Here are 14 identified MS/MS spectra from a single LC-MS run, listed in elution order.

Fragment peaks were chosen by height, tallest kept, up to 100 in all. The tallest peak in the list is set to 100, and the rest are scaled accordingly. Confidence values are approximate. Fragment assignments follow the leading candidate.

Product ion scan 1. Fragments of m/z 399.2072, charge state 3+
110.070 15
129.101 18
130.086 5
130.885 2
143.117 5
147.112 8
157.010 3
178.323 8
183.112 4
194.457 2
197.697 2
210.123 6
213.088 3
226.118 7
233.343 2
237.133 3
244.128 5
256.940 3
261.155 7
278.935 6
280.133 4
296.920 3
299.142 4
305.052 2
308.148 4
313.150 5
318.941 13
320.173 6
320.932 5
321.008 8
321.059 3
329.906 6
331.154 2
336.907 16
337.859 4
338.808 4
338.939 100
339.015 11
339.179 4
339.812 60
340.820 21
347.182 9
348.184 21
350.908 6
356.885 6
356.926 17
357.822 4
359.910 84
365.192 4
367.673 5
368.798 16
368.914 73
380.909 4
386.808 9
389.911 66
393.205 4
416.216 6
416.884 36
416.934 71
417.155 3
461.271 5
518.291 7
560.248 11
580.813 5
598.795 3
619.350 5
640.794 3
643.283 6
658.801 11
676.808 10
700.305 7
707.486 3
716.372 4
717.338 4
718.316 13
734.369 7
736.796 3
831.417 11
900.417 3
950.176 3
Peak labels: y1 147.112, y2 261.155, y3 348.184, y4 461.271, y5 518.291, y7 734.369, y8 831.417, y8++ 416.216, b3 365.192, y1-H2O 129.101, y1-NH3 130.086, y2-NH3 244.128, b2-H2O 210.123, b3-H2O 347.182, b5-NH3 560.248, b5-H2O++ 280.133, b6-NH3++ 331.154, b7-H2O 717.338, b7-NH3 718.316, parent-H2O+++ 393.205, immonium H 110.070
Call: QVHPDTGISNK (prob. 99%)
PTMs: none; Calculated monoisotopic mass: 1194.5993 Da; Mass error: +0.4 ppm; Neutral mass: 1194.600 Da; Stretches of unproven order: Q1-H3, D5-T6

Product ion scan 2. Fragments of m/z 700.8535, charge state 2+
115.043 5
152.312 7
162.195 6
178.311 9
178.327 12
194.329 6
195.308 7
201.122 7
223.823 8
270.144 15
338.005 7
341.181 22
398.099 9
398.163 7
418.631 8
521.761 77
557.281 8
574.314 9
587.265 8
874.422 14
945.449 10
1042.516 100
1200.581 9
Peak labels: y6 574.314, y10 874.422, y11 945.449, y12 1042.516, y12++ 521.761, y13++ 557.281, y14 1200.581, b2 201.122, b3-H2O 270.144, b4-H2O 341.181, internal-PAGGD 398.163
Call: LSSAPAGGDAPAATSK (prob. 90%)
PTMs: none; Calculated monoisotopic mass: 1399.6943 Da; Mass error: -1.3 ppm; Neutral mass: 1399.692 Da; Stretches of unproven order: L1-S2, G7-A10, P11-K16

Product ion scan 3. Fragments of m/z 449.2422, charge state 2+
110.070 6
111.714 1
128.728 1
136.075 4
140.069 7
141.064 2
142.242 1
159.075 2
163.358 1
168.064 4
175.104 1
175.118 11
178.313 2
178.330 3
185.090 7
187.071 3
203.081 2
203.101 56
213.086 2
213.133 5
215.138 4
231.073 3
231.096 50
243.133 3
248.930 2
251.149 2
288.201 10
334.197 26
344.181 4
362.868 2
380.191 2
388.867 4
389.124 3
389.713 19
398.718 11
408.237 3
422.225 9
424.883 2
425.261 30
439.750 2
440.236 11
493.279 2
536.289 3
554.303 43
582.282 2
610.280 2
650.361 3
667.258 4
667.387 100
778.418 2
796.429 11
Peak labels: y1 175.118, y2 288.201, y3 425.261, y4 554.303, y5 667.387, y5++ 334.197, y6 796.429, y6++ 398.718, b2 231.096, b3 344.181, b5 610.280, y3-NH3 408.237, y4-H2O 536.289, y5-NH3 650.361, y6-H2O 778.418, y6-H2O++ 389.713, b2-H2O 213.086, a2 203.101, parent-H2O++ 440.236, internal-EL-CO 215.138, internal-EL 243.133, internal-HL 251.149, internal-LEH 380.191, internal-LEHL 493.279, immonium H 110.070
Call: TELEHLR (prob. 99%)
PTMs: none; Calculated monoisotopic mass: 896.4716 Da; Mass error: -1.9 ppm; Neutral mass: 896.470 Da; Stretches of unproven order: none

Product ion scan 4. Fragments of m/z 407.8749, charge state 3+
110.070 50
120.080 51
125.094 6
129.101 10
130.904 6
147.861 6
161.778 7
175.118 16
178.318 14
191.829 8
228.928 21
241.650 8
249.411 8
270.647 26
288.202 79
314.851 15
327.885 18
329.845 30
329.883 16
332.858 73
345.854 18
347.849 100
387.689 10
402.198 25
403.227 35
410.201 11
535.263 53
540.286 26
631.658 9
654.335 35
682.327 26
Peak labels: y1 175.118, y2 288.202, y3 403.227, y4 540.286, y4++ 270.647, b4 535.263, b5 682.327, a5 654.335, parent-NH3+++ 402.198, immonium H 110.070, immonium F 120.080
Call: RYTNFHDIR (prob. 99%)
PTMs: none; Calculated monoisotopic mass: 1220.6051 Da; Mass error: -1.8 ppm; Neutral mass: 1220.603 Da; Stretches of unproven order: R1-N4

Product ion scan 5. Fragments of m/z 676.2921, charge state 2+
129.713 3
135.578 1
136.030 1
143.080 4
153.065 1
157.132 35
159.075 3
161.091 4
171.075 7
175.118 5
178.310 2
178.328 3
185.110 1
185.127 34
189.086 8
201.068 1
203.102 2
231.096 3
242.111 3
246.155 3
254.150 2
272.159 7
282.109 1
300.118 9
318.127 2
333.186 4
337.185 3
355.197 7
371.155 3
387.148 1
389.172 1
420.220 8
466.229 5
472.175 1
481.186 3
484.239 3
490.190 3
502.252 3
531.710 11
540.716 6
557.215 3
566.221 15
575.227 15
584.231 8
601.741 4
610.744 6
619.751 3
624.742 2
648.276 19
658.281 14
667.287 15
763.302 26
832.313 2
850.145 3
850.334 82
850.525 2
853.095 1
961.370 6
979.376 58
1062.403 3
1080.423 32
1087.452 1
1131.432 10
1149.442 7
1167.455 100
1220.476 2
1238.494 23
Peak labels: y1 175.118, y2 246.155, y3 333.186, y4 420.220, y5 648.276, y6 763.302, y7 850.334, y8 979.376, y8++ 490.190, y9 1080.423, y9++ 540.716, y10 1167.455, y10++ 584.231, y11 1238.494, y11++ 619.751, b2 185.127, b3 272.159, b5 502.252, y8-H2O 961.370, y8-H2O++ 481.186, y9-H2O 1062.403, y9-H2O++ 531.710, y10-H2O 1149.442, y10-H2O++ 575.227, y11-H2O 1220.476, y11-H2O++ 610.744, b3-H2O 254.150, b4-H2O 355.197, b5-H2O 484.239, a2 157.132, parent-H2O++ 667.287, internal-AS 159.075, internal-ST-CO 161.091, internal-ST-H2O 171.075, internal-ST 189.086, internal-TE-CO 203.102, internal-TE 231.096, internal-STE-H2O 300.118, internal-STE 318.127
Call: LASTESDC(+125.05)SSAR (prob. 99%)
PTMs: N-ethylmaleimide on C8; Calculated monoisotopic mass: 1350.5722 Da; Mass error: -1.9 ppm; Neutral mass: 1350.570 Da; Stretches of unproven order: none

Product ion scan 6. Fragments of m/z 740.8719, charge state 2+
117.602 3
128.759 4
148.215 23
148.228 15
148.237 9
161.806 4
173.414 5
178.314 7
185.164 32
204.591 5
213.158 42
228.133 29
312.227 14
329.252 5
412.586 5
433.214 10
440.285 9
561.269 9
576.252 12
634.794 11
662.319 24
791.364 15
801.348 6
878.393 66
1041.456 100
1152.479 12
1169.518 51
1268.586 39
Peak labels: y4 433.214, y5 561.269, y6 662.319, y7 791.364, y8 878.393, y9 1041.456, y10 1169.518, y11 1268.586, y11++ 634.794, b2 213.158, b3 312.227, b4 440.285, y10-NH3 1152.479, y10-H2O++ 576.252, a2 185.164, internal-VQ 228.133
Call: LVVQYSETQGSNR (prob. 99%)
PTMs: none; Calculated monoisotopic mass: 1479.7318 Da; Mass error: -1.7 ppm; Neutral mass: 1479.729 Da; Stretches of unproven order: L1-V2, G10-R13

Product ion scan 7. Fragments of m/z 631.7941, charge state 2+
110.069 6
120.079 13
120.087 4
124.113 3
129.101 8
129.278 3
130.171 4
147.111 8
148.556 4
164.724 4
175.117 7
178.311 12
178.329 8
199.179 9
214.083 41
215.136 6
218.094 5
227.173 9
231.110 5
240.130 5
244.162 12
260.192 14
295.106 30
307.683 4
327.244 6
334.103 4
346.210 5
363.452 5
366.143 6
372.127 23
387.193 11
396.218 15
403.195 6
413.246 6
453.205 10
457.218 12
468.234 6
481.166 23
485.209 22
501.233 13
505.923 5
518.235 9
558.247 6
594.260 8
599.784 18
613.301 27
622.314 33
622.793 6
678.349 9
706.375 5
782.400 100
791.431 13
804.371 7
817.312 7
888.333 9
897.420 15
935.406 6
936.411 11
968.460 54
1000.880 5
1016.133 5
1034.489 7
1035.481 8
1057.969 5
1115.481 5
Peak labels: y1 175.117, y3 387.193, y4 501.233, y7 782.400, y8 897.420, y9 968.460, y10 1115.481, y10++ 558.247, b2 295.106, b3 366.143, b4 481.166, b2-CH4SO 231.110, parent-CH4SO++ 599.784, internal-M(+15.99)AD 334.103, internal-PALN 396.218, immonium F 120.079
Call: FM(+15.99)ADPALNPDR (prob. 99%)
PTMs: oxidation on M2; Calculated monoisotopic mass: 1261.5761 Da; Mass error: -2.0 ppm; Neutral mass: 1261.574 Da; Stretches of unproven order: P5-L7, P9-D10

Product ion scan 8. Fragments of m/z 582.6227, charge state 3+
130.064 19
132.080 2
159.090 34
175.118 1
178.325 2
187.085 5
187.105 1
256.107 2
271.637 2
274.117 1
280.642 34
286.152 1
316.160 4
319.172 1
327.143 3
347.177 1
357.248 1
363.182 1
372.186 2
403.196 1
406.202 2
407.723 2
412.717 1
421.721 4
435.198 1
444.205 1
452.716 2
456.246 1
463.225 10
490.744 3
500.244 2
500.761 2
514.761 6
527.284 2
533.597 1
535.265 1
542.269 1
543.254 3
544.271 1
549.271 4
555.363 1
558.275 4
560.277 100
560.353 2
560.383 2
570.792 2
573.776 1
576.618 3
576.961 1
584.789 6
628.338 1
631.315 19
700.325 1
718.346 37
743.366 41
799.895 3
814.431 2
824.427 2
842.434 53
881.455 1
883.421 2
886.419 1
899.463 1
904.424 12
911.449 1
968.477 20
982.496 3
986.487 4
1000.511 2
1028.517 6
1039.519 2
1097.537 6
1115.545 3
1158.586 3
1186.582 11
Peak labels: y1 175.118, y3 319.172, y4 406.202, y5 463.225, y6 560.277, y6++ 280.642, y7 631.315, y7++ 316.160, y8 718.346, y9 904.424, y9++ 452.716, b2 286.152, b6 628.338, b7 743.366, b7++ 372.186, b8 842.434, b8++ 421.721, b9 1028.517, b9++ 514.761, b10 1115.545, b10++ 558.275, b11 1186.582, y6-H2O 542.269, y6-NH3 543.254, y6-H2O++ 271.637, y9-H2O 886.419, y9-NH3++ 444.205, b7-H2O++ 363.182, b8-H2O 824.427, b8-H2O++ 412.717, b10-H2O 1097.537, b10-H2O++ 549.271, b11-H2O++ 584.789, a11 1158.586, parent-H2O+++ 576.618, internal-WS-H2O 256.107, internal-WS 274.117, immonium W 159.090
Call: ERVAATDVWSAPGSSGR (prob. 99%)
PTMs: none; Calculated monoisotopic mass: 1744.8493 Da; Mass error: -1.7 ppm; Neutral mass: 1744.846 Da; Stretches of unproven order: E1-R2, V3-T6, S15-G16

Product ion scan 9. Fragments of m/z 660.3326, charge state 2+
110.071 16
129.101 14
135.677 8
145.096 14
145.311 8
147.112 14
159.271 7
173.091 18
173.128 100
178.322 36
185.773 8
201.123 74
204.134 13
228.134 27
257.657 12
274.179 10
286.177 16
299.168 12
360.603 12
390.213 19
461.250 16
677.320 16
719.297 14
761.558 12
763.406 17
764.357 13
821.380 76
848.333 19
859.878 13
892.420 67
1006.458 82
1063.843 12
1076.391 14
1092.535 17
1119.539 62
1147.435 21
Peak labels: y1 147.112, y2 204.134, y3 390.213, y4 461.250, y6 677.320, y7 764.357, y8 821.380, y9 892.420, y10 1006.458, y11 1119.539, b2 201.123, y1-H2O 129.101, a2 173.128, internal-IN 228.134, internal-INA 299.168
Call: TVINAGSTDAWGK (prob. 99%)
PTMs: none; Calculated monoisotopic mass: 1318.6517 Da; Mass error: -0.8 ppm; Neutral mass: 1318.651 Da; Stretches of unproven order: T1-V2, T8-D9

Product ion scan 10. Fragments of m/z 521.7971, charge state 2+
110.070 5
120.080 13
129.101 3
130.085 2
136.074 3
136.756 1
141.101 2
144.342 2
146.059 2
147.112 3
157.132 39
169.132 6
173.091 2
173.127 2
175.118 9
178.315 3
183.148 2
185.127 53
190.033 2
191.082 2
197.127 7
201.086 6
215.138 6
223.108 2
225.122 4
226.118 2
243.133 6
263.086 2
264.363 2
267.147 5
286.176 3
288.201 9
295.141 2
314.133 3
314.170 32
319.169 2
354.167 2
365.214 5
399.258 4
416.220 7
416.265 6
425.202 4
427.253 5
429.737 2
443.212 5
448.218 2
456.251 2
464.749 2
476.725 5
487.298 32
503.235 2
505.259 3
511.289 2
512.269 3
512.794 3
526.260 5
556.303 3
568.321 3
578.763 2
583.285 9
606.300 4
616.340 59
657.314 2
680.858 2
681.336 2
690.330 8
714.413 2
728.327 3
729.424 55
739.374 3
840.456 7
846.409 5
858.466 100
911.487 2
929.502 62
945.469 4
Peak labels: y1 175.118, y2 288.201, y3 416.265, y4 487.298, y5 616.340, y6 729.424, y6++ 365.214, y7 858.466, y7++ 429.737, y8 929.502, b2 185.127, b3 314.170, b4 427.253, y7-H2O 840.456, y8-H2O 911.487, y8-H2O++ 456.251, a2 157.132, a3 286.176, a4 399.258, parent-H2O++ 512.794, internal-AE-CO 173.091, internal-AE 201.086, internal-EL-CO 215.138, internal-EL-H2O 225.122, internal-EL 243.133, internal-AELE 443.212
Call: IAELEAQLR (prob. 99%)
PTMs: none; Calculated monoisotopic mass: 1041.5819 Da; Mass error: -2.1 ppm; Neutral mass: 1041.580 Da; Stretches of unproven order: none

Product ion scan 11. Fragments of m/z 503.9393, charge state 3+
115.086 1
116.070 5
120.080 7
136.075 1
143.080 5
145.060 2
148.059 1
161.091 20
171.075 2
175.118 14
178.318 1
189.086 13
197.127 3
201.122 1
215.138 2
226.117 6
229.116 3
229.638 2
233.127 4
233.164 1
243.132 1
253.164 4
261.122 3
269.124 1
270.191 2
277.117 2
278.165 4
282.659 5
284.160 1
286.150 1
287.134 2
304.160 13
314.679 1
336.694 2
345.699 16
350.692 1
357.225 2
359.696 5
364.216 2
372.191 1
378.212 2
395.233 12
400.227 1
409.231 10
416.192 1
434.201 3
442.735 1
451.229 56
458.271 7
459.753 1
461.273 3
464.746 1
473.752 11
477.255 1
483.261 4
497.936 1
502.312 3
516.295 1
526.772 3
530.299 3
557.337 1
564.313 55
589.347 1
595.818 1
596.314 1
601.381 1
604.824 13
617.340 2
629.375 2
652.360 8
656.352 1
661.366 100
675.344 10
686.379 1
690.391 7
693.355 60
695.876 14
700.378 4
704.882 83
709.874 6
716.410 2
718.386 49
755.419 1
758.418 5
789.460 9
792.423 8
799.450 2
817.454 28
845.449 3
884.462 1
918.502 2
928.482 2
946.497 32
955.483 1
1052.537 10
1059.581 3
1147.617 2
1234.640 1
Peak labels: y1 175.118, y2 304.160, y3 451.229, y3++ 226.117, y4 564.313, y4++ 282.659, y5 693.355, y6 792.423, y7 955.483, y8 1052.537, y8++ 526.772, y9++ 604.824, y10++ 661.366, y11++ 704.882, b2 189.086, b4 458.271, b4++ 229.638, b5++ 278.165, b6 718.386, b6++ 359.696, b7 817.454, b7++ 409.231, b8 946.497, b8++ 473.752, b9 1059.581, b9++ 530.299, y2-H2O 286.150, y2-NH3 287.134, y3-NH3 434.201, y5-H2O 675.344, y9-H2O++ 595.818, y9-NH3++ 596.314, y10-H2O++ 652.360, y11-H2O++ 695.876, b2-H2O 171.075, b3-H2O 284.160, b6-H2O 700.378, b6-H2O++ 350.692, b7-H2O 799.450, b7-H2O++ 400.227, b8-H2O 928.482, b8-H2O++ 464.746, a2 161.091, a6 690.391, a7 789.460, a8 918.502, parent-H2O+++ 497.936, internal-SL 201.122, internal-EL-CO 215.138, internal-VE 229.116, internal-PY-CO 233.127, internal-EL 243.132, internal-PY 261.122, internal-LR 270.191, internal-FE 277.117, internal-SLR 357.225, internal-RPYV 516.295, immonium F 120.080, immonium Y 136.075
Call: TSLRPYVELFER (prob. 99%)
PTMs: none; Calculated monoisotopic mass: 1508.7987 Da; Mass error: -1.8 ppm; Neutral mass: 1508.796 Da; Stretches of unproven order: none

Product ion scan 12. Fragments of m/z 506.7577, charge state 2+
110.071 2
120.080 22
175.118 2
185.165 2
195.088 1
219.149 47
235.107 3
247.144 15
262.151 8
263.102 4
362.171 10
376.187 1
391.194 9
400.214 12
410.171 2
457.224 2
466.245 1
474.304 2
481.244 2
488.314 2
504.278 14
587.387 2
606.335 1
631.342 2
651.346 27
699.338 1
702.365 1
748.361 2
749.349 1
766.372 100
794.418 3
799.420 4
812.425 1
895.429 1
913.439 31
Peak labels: y1 175.118, y2 262.151, y3 391.194, y4 504.278, y5 651.346, y6 766.372, y7 913.439, y7++ 457.224, b2 247.144, b3 362.171, y6-H2O 748.361, y6-NH3 749.349, y7-H2O 895.429, a2 219.149, internal-FD-CO 235.107, internal-FD 263.102, internal-DFL 376.187, internal-FDF 410.171, immonium F 120.080
Call: VFDFLESR (prob. 99%)
PTMs: none; Calculated monoisotopic mass: 1011.5025 Da; Mass error: -1.7 ppm; Neutral mass: 1011.501 Da; Stretches of unproven order: none

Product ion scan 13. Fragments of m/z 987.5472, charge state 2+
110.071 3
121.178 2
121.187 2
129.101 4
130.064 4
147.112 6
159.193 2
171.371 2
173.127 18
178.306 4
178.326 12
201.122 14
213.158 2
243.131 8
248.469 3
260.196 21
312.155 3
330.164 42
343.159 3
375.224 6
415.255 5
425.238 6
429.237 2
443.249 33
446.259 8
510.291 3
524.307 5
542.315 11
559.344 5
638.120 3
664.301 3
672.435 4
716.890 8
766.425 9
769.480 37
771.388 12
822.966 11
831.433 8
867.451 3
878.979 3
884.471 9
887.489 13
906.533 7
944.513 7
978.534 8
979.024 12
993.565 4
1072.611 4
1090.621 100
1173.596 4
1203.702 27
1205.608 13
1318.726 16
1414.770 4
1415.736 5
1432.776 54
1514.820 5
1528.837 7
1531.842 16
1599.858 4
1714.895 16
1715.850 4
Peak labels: y1 147.112, y2 260.196, y3 375.224, y4 446.259, y5 559.344, y6 672.435, y7 769.480, y8 906.533, y9 993.565, y10 1090.621, y11 1203.702, y12 1318.726, y13 1432.776, y13++ 716.890, y14 1531.842, y14++ 766.425, y15++ 822.966, y16++ 887.489, b2 201.122, b3 330.164, b4 443.249, b5 542.315, b7 771.388, b8 884.471, b11 1205.608, b13 1415.736, b14 1528.837, b15 1599.858, b16 1714.895, y1-H2O 129.101, y4-NH3 429.237, y10-H2O 1072.611, y13-H2O 1414.770, y14-NH3 1514.820, y16-NH3++ 878.979, b3-H2O 312.155, b4-H2O 425.238, b5-H2O 524.307, b8-NH3 867.451, a2 173.127, a4 415.255, parent-H2O++ 978.534, parent-NH3++ 979.024, internal-LV 213.158, internal-IE 243.131, internal-NDL 343.159, internal-PLLAD 510.291, immonium H 110.071
Call: SIELVNDLPSHPLLADLK (prob. 99%)
PTMs: none; Calculated monoisotopic mass: 1973.0833 Da; Mass error: -1.8 ppm; Neutral mass: 1973.080 Da; Stretches of unproven order: S1-I2

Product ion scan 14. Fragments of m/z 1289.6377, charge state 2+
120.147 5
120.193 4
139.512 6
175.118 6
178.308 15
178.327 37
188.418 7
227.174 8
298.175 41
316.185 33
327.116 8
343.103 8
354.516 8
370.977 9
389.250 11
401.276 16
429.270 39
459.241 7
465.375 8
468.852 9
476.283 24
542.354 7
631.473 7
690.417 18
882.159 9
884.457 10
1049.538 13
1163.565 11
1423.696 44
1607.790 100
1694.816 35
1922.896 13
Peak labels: y1 175.118, y3 389.250, y4 476.283, y6 690.417, y9 1049.538, y12 1423.696, y14 1607.790, y15 1694.816, y16 1922.896, b3 316.185, b4 429.270, b5 542.354, b7 884.457, b3-H2O 298.175, a4 401.276, internal-LI 227.174
Call: TTLIINC(+125.05)SPSPYNETETLSTLR (prob. 99%)
PTMs: N-ethylmaleimide on C7; Calculated monoisotopic mass: 2577.2632 Da; Mass error: -0.9 ppm; Neutral mass: 2577.261 Da; Stretches of unproven order: T1-L3, P9-S10, P11-N13, E14-E16, T17-L18, T20-L21

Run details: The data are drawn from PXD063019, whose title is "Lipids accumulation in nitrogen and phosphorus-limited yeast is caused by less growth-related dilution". Organisms in this study: Yarrowia lipolytica and Rhodotorula toruloides. Conditions of this sample: strain: IFO0880; material: cells; method: label-free data-dependent acquisition, Orbitrap Fusion Lumos. Digestion protease: trypsin. Fragmentation | HCD.